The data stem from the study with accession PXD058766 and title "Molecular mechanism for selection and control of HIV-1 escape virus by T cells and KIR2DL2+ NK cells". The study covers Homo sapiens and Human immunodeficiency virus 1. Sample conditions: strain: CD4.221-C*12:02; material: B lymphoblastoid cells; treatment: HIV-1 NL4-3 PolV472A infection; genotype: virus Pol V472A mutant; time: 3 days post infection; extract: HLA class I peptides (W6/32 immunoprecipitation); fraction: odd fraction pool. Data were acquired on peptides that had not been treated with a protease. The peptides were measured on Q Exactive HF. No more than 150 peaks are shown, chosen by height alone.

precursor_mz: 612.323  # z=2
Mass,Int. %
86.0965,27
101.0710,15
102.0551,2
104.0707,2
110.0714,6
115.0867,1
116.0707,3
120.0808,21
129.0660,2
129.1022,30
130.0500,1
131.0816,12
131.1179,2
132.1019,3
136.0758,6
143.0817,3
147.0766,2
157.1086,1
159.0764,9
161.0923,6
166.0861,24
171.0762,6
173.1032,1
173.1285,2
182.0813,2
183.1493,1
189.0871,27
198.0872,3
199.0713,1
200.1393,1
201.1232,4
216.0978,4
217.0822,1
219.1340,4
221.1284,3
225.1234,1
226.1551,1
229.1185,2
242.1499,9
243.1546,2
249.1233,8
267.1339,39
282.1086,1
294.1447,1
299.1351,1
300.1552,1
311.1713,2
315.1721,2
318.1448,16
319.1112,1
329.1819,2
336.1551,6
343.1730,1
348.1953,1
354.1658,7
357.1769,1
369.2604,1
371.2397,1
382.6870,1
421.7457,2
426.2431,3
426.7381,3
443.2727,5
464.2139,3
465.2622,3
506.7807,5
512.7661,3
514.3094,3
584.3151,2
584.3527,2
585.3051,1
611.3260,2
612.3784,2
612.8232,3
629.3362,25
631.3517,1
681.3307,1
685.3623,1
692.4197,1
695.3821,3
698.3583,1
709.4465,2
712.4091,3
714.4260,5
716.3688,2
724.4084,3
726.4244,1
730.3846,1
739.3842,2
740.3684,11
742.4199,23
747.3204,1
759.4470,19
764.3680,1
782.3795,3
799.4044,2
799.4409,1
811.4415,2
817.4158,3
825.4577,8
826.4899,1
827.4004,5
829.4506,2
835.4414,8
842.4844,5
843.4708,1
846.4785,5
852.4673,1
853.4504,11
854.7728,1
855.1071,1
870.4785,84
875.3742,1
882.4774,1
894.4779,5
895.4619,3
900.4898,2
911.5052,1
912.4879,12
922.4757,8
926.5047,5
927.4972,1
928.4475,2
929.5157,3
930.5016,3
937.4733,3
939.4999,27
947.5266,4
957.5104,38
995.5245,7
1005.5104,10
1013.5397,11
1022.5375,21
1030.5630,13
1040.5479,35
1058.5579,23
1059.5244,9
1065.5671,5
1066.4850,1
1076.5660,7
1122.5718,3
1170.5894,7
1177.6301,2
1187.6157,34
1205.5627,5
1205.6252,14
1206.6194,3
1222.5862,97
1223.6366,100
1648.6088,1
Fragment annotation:
- 166.0861: y1 +F
- 267.1339: y2 +T
- 354.1658: y3 +S
- 937.4733: y8
- 1065.5671: y9 +K
- 159.0764: b2 +SA
- 443.2727: b4 +KR
- 514.3094: b5 +A
- 629.3362: b6 +D
- 315.1721: b6^2+
- 742.4199: b7 +L
- 870.4785: b8 +Q
- 957.5104: b9 +S
- 1058.5579: b10 +T
- 249.1233: y2-H2O
- 336.1551: y3-H2O
- 464.2139: y4-H2O
- 426.2431: b4-NH3
- 724.4084: b7-H2O
- 852.4673: b8-H2O
- 853.4504: b8-NH3
- 426.7381: b8-H2O^2+
- 939.4999: b9-H2O
- 1040.5479: b10-H2O
- 131.0816: a2
- 714.4260: a7
- 842.4844: a8
- 929.5157: a9
- 1030.5630: a10
- 1223.6366: precursor
- 161.0923: internal ST-CO
- 171.0762: internal ST-H2O
- 189.0871: internal ST
- 198.0872: internal QS-H2O
- 200.1393: internal AK
- 201.1232: internal DL-CO
- 216.0978: internal QS
- 229.1185: internal DL
- 242.1499: internal LQ
- 300.1552: internal ADL
- 311.1713: internal LQS-H2O
- 329.1819: internal LQS
- 343.1730: internal RAD
- 357.1769: internal DLQ
- 86.0965: imm L/I
- 101.0710: imm Q
- 120.0808: imm F
- 243.1546: internal LQ isotope
Leading candidate: SAKRADLQSTF
Confidence: 99%
PTMs: none | Elemental formula: C52H86N16O18 | Calculated mass: 1222.6306 Da | Intensity explained: 56% | Bonds covered: 9 of 10 | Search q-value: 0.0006 | Protein: Protein MCM10 homolog (MCM10, Q7L590) | Order taken from the database: S1-A2